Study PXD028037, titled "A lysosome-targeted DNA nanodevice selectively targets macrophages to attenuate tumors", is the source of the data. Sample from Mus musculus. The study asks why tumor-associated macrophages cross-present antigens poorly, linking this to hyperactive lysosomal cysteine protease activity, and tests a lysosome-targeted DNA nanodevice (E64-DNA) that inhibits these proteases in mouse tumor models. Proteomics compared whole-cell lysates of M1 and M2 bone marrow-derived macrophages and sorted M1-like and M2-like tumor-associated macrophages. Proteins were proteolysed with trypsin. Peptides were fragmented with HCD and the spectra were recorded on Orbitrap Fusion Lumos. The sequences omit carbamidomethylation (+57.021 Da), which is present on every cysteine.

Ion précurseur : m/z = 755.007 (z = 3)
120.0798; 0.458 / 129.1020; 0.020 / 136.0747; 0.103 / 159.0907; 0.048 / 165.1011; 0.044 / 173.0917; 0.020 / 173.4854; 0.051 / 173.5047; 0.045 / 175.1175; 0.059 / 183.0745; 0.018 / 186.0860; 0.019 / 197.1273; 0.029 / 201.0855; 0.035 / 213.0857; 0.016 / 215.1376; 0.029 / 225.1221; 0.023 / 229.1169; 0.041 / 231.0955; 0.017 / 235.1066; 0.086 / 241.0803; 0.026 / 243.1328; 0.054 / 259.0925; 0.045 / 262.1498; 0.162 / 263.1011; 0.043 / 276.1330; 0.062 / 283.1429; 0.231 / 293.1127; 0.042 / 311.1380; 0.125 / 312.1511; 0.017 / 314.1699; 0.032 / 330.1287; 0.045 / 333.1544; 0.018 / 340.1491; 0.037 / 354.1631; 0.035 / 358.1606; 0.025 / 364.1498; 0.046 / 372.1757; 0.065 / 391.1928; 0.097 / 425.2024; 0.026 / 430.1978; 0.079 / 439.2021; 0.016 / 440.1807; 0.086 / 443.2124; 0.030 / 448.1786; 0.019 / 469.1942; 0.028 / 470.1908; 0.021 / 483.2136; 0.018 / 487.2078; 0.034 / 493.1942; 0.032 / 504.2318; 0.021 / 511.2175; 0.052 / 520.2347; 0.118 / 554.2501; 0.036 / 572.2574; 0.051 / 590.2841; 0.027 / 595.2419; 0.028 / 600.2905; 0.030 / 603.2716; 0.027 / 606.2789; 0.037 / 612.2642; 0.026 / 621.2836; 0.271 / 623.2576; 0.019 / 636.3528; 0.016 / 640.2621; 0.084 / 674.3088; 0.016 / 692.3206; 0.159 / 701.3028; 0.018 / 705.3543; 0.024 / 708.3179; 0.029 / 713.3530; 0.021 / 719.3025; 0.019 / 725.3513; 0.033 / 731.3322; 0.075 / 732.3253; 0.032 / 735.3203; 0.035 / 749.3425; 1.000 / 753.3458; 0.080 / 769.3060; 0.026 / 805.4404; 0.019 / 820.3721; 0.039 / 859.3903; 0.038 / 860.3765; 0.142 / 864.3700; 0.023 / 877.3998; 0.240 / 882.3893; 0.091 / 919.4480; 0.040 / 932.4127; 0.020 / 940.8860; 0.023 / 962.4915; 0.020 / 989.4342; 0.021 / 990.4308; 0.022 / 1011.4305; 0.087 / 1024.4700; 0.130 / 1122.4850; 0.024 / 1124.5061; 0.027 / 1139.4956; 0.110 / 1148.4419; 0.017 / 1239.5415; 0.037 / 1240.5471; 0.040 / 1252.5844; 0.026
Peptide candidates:
- FYEAELEELDFQGATEESR: almost certain, 99%
Calculated mass: 2261.9964 Da
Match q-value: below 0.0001
Order taken from the database: F1-Y2
Annotated peaks: [(175.1175, "y1"), (262.1498, "y2"), (391.1928, "y3"), (520.2347, "y4"), (621.2836, "y5"), (692.3206, "y6"), (749.3425, "y7"), (877.3998, "y8"), (439.2021, "y8 2+"), (1024.4700, "y9"), (1139.4956, "y10"), (1252.5844, "y11"), (311.1380, "b2"), (440.1807, "b3"), (511.2175, "b4"), (640.2621, "b5"), (753.3458, "b6"), (882.3893, "b7"), (1011.4305, "b8"), (1124.5061, "b9"), (1239.5415, "b10"), (603.2716, "y5-H2O"), (674.3088, "y6-H2O"), (731.3322, "y7-H2O"), (859.3903, "y8-H2O"), (860.3765, "y8-NH3"), (430.1978, "y8-H2O 2+"), (864.3700, "b7-H2O"), (283.1429, "a2"), (612.2642, "a5"), (725.3513, "a6"), (173.0917, "int AT"), (183.0745, "int EA-H2O"), (186.0860, "int QG"), (201.0855, "int EA"), (213.0857, "int TE-H2O"), (215.1376, "int EL-CO"), (225.1221, "int EL-H2O"), (229.1169, "int LD"), (231.0955, "int TE"), (235.1066, "int DF-CO"), (241.0803, "int EE-H2O"), (243.1328, "int EL"), (259.0925, "int EE"), (263.1011, "int DF"), (276.1330, "int FQ"), (293.1127, "int YE"), (314.1699, "int AEL"), (330.1287, "int EAE"), (333.1544, "int FQG"), (340.1491, "int ELD-H2O"), (354.1631, "int ELE-H2O"), (358.1606, "int ELD"), (364.1498, "int YEA"), (372.1757, "int ELE"), (443.2124, "int EAEL"), (493.1942, "int YEAE"), (120.0798, "imm(F)"), (136.0747, "imm(Y)"), (1240.5471, "b10 13C")]